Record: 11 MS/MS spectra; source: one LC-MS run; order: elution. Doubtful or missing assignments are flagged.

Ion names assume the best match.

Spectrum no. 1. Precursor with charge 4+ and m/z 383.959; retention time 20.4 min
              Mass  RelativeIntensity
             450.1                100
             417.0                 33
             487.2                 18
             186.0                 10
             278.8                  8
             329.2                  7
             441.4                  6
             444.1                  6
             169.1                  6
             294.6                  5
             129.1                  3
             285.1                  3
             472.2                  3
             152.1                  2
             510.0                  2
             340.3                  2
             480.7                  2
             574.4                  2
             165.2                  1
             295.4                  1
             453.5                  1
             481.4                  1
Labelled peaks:
ion	m/z
y3	329.2
y5(2+)	278.8
y8(2+)	441.4
y8(3+)	294.6
y9(2+)	510.0
y9(3+)	340.3
y11(3+)	417.0
y12(3+)	450.1
b2	186.0
b3	285.1
b2-17	169.1
a5 or y13-17(3+)	487.2
Leading candidate: GQVTEHPVEVKPGR
Reliability: high
Other possibilities: nothing close
Mods: none
Protein: Lipoprotein (MXAN_5683, Q1D0K2)

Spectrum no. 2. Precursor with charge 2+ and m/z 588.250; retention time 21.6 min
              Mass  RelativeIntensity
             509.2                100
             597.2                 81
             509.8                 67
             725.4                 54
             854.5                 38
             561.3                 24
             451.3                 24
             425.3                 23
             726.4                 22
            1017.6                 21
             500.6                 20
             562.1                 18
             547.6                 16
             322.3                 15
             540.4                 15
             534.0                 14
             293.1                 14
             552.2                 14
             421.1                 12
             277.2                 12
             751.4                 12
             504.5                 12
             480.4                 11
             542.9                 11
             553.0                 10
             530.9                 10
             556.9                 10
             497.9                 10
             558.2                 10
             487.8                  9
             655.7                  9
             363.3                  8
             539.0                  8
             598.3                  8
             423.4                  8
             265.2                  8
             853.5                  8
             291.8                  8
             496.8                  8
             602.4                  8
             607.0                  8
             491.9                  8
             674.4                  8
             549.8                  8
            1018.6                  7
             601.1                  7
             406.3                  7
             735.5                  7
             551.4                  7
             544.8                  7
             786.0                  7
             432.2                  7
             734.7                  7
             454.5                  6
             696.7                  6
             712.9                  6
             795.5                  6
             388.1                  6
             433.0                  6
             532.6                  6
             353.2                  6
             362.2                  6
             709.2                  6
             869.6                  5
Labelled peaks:
ion	m/z
y3	425.3
y4	540.4
y5	597.2
y6	725.4
y6(2+)	363.3
y7	854.5
y8	1017.6
y8(2+)	509.2
y9(2+)	544.8
b3	322.3
b4	451.3
b7	751.4
b5-18	561.3
a5	551.4
y5 isotope	598.3
y6 isotope	726.4
y8 isotope	1018.6
Leading candidate: SAYQ(deam)QGDYSR
Reliability: medium
Other possibilities: SAYQQ(deam)GDYSR (very low)
Protein: Lipoprotein (MXAN_5683, Q1D0K2)

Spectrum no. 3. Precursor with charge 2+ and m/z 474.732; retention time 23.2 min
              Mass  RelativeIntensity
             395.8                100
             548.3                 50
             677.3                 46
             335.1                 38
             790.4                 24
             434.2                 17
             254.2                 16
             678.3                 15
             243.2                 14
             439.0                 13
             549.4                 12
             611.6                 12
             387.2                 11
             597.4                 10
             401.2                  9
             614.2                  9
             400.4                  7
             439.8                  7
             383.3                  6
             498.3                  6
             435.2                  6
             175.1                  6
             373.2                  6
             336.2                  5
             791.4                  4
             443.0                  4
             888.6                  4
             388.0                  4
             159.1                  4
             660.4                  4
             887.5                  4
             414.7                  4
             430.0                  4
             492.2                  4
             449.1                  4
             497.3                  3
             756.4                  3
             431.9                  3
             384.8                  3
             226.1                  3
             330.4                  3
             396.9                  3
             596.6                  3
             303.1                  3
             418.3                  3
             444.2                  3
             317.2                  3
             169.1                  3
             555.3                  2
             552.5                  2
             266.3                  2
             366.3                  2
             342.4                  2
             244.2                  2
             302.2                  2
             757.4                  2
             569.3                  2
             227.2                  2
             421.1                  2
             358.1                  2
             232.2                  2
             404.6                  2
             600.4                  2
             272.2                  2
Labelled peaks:
ion	m/z
y1	175.1
y2	335.1
y3	434.2
y4	548.3
y5	677.3
y6	790.4
y6(2+)	395.8
b2	159.1
b3	272.2
b4	401.2
y2-18	317.2
y5-17	660.4
b3-18	254.2
b5-18	497.3
b5-17	498.3
b6-17	597.4
b7-18	756.4
a4	373.2
y3 isotope	435.2
y4 isotope	549.4
y5 isotope	678.3
y6 isotope	791.4
Leading candidate: ASLQ(deam)NVC(cam)R
Reliability: fairly high
Other possibilities: nothing close
Mods: deamidation on Q4 and carbamidomethylation on C7
Protein: Uncharacterized protein (MXAN_5685, Q1D0K0)

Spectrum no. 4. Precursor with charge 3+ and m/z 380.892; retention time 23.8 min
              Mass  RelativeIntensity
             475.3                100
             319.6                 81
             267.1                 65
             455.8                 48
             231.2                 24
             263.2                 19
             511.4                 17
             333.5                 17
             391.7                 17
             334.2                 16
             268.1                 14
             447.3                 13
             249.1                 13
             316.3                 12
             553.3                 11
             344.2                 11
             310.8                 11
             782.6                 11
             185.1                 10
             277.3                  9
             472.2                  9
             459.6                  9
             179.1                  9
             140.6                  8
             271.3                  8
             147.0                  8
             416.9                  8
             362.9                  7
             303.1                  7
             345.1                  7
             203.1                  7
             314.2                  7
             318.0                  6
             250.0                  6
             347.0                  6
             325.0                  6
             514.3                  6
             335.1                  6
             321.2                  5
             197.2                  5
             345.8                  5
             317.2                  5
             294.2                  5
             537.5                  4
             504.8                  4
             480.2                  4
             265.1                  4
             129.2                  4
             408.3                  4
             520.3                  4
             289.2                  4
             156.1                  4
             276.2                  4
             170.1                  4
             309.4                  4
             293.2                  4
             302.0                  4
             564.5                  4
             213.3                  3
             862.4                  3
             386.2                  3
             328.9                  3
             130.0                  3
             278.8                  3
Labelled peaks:
ion	m/z
y1	147.0
y5	475.3
y8	782.6
y8(2+)	391.7
y9(2+)	455.8
b2	231.2
b5	553.3
b5(2+)	277.3
b6(2+)	333.5
y10-18(2+)	511.4
a2	203.1
Leading candidate: TQ(deam)KPPIGASLK
Reliability: high
Other possibilities: nothing close
Mods: deamidation on Q2
Protein: Lipoprotein (MXAN_0962, Q1DDQ0)

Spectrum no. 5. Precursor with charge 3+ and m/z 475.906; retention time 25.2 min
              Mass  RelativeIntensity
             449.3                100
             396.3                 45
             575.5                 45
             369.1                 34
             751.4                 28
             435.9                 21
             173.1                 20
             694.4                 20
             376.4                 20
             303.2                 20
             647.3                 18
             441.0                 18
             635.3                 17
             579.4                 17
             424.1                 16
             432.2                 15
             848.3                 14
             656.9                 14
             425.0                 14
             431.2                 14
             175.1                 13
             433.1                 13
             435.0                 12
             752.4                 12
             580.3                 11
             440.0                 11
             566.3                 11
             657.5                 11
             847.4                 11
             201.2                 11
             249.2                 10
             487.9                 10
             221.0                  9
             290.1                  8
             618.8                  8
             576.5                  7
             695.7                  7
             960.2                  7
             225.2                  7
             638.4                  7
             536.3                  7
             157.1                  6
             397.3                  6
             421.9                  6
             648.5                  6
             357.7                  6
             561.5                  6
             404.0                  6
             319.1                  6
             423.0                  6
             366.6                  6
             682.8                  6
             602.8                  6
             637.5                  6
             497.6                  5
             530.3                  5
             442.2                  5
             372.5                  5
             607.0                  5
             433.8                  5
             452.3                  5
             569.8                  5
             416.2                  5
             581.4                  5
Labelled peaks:
ion	m/z
y1	175.1
y2	303.2
y4	579.4
y5	694.4
y6(2+)	396.3
y9(2+)	575.5
y10(2+)	656.9
b5	635.3
b7	847.4
b7(2+)	424.1
y1-18	157.1
y3-17	449.3
y9-18(2+)	566.3
b6-18(2+)	357.7
a2	249.2
Leading candidate: LYKN(deam)DPDIYQR
Reliability: fairly high
Other possibilities: nothing close
Mods: deamidation on N4
Protein: DUF1302 domain-containing protein (MXAN_2659, Q1D8Z5)

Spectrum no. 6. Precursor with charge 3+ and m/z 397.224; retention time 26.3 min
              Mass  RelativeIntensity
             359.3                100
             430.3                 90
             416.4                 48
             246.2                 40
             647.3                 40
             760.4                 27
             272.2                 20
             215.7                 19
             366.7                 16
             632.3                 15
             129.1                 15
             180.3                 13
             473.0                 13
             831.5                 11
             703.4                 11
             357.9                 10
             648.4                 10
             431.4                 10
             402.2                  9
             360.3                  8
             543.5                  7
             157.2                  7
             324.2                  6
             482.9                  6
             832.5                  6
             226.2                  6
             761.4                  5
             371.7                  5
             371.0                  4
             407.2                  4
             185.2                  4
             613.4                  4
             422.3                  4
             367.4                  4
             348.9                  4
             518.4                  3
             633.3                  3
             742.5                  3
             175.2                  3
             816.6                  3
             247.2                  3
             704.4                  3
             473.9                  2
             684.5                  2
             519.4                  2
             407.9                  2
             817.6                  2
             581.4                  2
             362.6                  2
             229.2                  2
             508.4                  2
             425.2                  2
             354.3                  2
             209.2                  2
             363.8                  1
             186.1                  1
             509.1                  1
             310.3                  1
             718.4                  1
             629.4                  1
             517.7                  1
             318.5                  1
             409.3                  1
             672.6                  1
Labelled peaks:
ion	m/z
y1	175.2
y2	246.2
y3	359.3
y3(2+)	180.3
y4	430.3
y4(2+)	215.7
y5	543.5
y5(2+)	272.2
y8(2+)	482.9
b2	226.2
b4	518.4
b5	647.3
b5(2+)	324.2
b6	760.4
b7	831.5
b7(2+)	416.4
b8(2+)	473.0
y1-18	157.2
b6-18(2+)	371.7
b7-18(2+)	407.2
y3 isotope	360.3
y4 isotope	431.4
b5 isotope	648.4
b6 isotope	761.4
b7 isotope	832.5
Leading candidate: KPYEQ(deam)LAIAR
Reliability: high
Other possibilities: nothing close
Mods: deamidation on Q5
Protein: Lipoprotein (MXAN_5683, Q1D0K2)

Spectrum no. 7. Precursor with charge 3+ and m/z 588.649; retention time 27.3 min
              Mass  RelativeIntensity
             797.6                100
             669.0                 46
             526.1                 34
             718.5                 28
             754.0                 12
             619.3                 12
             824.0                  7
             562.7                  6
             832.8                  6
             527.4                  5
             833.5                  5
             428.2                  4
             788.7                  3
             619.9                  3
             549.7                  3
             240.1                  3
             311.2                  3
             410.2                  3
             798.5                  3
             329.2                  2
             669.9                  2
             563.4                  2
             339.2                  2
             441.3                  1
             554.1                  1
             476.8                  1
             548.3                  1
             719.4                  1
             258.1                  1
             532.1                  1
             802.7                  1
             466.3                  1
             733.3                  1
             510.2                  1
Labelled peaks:
ion	m/z
y11(2+)	562.7
y12(2+)	619.3
y13(2+)	669.0
y14(2+)	718.5
y15(2+)	754.0
y16(2+)	797.6
y17(2+)	832.8
b4	329.2
b5	428.2
y16-18(3+)	526.1
y17-18(2+)	824.0
b3-18	240.1
b4-18	311.2
b5-18	410.2
Leading candidate: VASAVVIATAGTGAEM(diox)KR
Reliability: fairly high
Other possibilities: nothing close
Mods: dioxidation on M16
Protein: Lipoprotein (MXAN_2710, Q1D8U6)

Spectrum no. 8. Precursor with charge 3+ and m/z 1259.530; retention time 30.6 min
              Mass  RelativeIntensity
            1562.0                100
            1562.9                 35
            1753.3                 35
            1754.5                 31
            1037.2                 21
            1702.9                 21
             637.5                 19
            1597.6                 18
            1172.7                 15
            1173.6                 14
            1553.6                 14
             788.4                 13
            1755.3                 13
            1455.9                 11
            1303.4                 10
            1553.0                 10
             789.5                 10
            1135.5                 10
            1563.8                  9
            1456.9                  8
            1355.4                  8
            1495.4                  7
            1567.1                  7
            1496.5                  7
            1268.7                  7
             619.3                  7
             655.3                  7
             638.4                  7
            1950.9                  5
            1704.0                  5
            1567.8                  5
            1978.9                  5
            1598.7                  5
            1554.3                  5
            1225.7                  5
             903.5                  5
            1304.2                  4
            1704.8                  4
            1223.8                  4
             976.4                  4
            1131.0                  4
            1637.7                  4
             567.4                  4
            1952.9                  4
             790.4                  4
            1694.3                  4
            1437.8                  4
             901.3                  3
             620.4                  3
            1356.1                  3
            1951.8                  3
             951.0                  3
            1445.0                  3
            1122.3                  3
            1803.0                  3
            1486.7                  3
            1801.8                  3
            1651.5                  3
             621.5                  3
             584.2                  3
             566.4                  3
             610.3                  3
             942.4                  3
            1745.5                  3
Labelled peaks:
ion	m/z
y7	788.4
y8	903.5
y11	1172.7
y17(2+)	951.0
y19(2+)	1037.2
y23(2+)	1268.7
y27(2+)	1455.9
y29(2+)	1562.0
y30(2+)	1597.6
y32(3+)	1135.5
b6	584.2
b7	655.3
b25(2+)	1303.4
b28(2+)	1437.8
b29(2+)	1495.4
b34(2+)	1753.3
b35(2+)	1801.8
b6-18	566.4
b6-17	567.4
b7-18	637.5
y29-18(2+) or y29-17(2+)	1553.0
b7-18 isotope	638.4
Leading candidate: TGTNPLAPDSDGDTC(cam)SDGDEDVNRN(deam)GIVDGNETDPR
Reliability: medium
Other possibilities: TGTNPLAPDSDGDTC(cam)SDGDEDVN(deam)RNGIVDGNETDPR (very low)
Protein: Lipoprotein (MXAN_0962, Q1DDQ0)

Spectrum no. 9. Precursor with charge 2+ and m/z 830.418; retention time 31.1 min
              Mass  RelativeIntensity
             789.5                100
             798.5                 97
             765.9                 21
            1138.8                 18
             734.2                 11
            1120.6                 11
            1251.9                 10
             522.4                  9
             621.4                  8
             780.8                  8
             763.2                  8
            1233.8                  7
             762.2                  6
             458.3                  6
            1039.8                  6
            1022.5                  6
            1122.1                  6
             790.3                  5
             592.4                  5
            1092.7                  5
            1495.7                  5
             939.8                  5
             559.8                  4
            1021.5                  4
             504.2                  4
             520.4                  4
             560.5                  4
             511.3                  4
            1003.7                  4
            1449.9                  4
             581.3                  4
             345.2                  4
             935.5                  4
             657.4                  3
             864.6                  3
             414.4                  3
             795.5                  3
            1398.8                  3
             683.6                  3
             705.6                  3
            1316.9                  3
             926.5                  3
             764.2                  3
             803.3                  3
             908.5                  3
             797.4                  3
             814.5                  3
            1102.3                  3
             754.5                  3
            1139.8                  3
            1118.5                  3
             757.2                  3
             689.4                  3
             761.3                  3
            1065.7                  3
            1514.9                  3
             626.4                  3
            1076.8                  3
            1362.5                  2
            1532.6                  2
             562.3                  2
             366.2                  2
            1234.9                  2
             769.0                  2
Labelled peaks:
ion	m/z
y4	522.4
y5	621.4
y8	1003.7
y13(2+)	765.9
b6	657.4
b8	926.5
b9	1039.8
b10	1138.8
b11	1251.9
b12	1398.8
b7-18	795.5
b8-18	908.5
b9-18	1021.5
b9-17	1022.5
b10-18	1120.6
b11-18	1233.8
b13-18	1495.7
b10 isotope	1139.8
Leading candidate: EGPEQ(deam)DRLLVLM(ox)DK
Reliability: fairly high
Other possibilities: nothing close
Mods: deamidation on Q5 and oxidation on M12
Protein: Lipoprotein (MXAN_5683, Q1D0K2)

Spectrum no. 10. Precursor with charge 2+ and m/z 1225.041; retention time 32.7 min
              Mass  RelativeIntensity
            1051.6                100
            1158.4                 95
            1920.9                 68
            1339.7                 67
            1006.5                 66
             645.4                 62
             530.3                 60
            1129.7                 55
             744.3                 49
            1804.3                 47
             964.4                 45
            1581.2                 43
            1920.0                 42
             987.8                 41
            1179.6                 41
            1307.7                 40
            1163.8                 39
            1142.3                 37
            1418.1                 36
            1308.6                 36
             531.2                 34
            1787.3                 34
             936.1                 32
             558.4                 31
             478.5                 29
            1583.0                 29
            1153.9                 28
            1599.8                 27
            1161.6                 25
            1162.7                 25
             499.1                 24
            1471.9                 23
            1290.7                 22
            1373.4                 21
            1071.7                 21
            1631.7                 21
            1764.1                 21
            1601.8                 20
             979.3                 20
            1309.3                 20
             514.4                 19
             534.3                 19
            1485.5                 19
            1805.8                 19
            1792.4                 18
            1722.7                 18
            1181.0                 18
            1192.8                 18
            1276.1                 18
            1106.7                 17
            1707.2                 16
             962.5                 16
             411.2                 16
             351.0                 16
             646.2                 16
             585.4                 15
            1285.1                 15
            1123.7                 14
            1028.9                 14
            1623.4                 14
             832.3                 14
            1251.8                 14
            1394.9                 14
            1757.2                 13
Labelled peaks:
ion	m/z
y5	530.3
y6	645.4
y7	744.3
y9	964.4
y10	1051.6
y11	1179.6
y12	1307.7
y14	1599.8
b5	558.4
b8	979.3
b9	1142.3
b12	1485.5
b16	1920.0
y11-18	1161.6
y12-17	1290.7
b4-18	411.2
b7-18	832.3
b8-17	962.5
y6 isotope	646.2
y12 isotope	1308.6
Leading candidate: Q(deam)DIAEEYEYQQSGYVDPNTAK
Reliability: fairly high
Other possibilities: nothing close
Mods: deamidation on Q1
Protein: Penicillin-binding protein activator LpoB (MXAN_5684, Q1D0K1)

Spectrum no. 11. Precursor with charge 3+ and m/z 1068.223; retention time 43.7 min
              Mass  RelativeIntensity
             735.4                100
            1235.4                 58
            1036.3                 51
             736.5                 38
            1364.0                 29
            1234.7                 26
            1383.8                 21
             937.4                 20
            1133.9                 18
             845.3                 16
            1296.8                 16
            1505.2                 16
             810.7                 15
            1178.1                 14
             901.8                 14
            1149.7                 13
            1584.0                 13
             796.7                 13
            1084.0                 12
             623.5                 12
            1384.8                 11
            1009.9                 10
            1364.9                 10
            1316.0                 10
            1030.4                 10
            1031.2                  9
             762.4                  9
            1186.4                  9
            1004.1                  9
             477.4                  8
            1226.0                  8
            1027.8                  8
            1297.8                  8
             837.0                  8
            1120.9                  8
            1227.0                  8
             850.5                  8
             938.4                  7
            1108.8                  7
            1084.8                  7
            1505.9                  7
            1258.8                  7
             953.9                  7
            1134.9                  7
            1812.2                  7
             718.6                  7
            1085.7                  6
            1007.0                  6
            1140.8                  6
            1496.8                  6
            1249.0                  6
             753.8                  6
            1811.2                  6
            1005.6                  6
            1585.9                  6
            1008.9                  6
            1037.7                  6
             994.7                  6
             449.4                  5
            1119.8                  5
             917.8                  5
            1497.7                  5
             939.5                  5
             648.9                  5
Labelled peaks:
ion	m/z
y5	735.4
y6	850.5
y7	937.4
y9	1149.7
y10	1296.8
y10(2+)	648.9
y11	1383.8
y12	1496.8
y13	1584.0
y16	1811.2
y24(2+)	1364.0
y27(2+)	1505.2
b5	477.4
b10	994.7
b11	1108.8
b12(2+)	623.5
b16(2+)	810.7
b20(2+)	1027.8
b21(2+)	1084.0
b22(2+)	1133.9
b24(2+)	1234.7
y5-17	718.6
b18-18(2+)	901.8
b24-18(2+)	1226.0
b28-18(2+)	1505.9
a5	449.4
y8 or y28(3+)	1036.3
y5 isotope	736.5
y7 isotope	938.4
y10 isotope	1297.8
y11 isotope	1384.8
y12 isotope	1497.7
y16 isotope	1812.2
Leading candidate: PPPNAPPPLINHFGGISISFIVSDPWYNR
Reliability: high
Other possibilities: nothing close
Mods: none
Protein: Lipoprotein (MXAN_2710, Q1D8U6)

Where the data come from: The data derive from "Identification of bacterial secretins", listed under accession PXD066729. The study identifies the proteins forming slime-secreting nozzle structures in gliding myxobacteria and cyanobacteria. Nozzle-enriched fractions from cell envelopes of Myxococcus xanthus and several filamentous cyanobacteria were purified by density gradients and analysed by mass spectrometry to identify PilQ/GspD family secretins. Experimental condition: organism: Microcoleus autumnalis (Phormidium autumnale); material: cell envelope. Protease for the digest: trypsin. The fragmentation method was CID, and the measurements were made on LTQ Orbitrap Elite. Low-resolution MS/MS; allow 0.5 m/z on fragment masses.